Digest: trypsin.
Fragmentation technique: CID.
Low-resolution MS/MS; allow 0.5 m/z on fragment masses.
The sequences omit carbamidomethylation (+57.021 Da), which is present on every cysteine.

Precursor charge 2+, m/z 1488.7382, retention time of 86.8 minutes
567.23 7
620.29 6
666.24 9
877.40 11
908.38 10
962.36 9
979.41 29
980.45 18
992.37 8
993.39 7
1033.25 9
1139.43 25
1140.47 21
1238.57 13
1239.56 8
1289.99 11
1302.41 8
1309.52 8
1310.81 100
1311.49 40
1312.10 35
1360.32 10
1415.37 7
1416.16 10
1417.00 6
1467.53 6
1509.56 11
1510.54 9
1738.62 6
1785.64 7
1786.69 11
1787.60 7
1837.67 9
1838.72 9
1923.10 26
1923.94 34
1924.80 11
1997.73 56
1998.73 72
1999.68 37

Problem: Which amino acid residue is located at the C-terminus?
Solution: That is lysine (K).

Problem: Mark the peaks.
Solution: y5 (620.29), y7 (877.40), y8 (992.37), y9 (1139.43), y10 (1238.57), y11 (1309.52), y13 (1509.56), y15 (1785.64), y17 (1997.73), y24 2+ (1310.81), y25 2+ (1360.32), b6 (567.23), b7 (666.24), b10 (908.38), b11 (979.41), b15 (1467.53), b18 (1738.62), b19 (1837.67), b11-NH3 (962.36), b11 isotope (980.45), y9 isotope (1140.47), y10 isotope (1239.56), y13 isotope (1510.54), b19 isotope (1838.72), y17 isotope (1998.73)

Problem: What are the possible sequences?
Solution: AGEVPLVGNAAPDFEAEAVFDQEFINVK
Reliability: 99%
Also possible: nothing close

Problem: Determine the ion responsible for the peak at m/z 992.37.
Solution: m/z 992.37 is due to y8, that is, the last 8 residues (DQEFINVK), charge 1+.

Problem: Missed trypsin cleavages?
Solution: No.

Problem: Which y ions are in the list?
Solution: y5, y7, y8, y9, y10, y11, y13, y15, y17, y24 and y25.

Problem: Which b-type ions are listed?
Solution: b6, b7, b10, b11, b15, b18 and b19.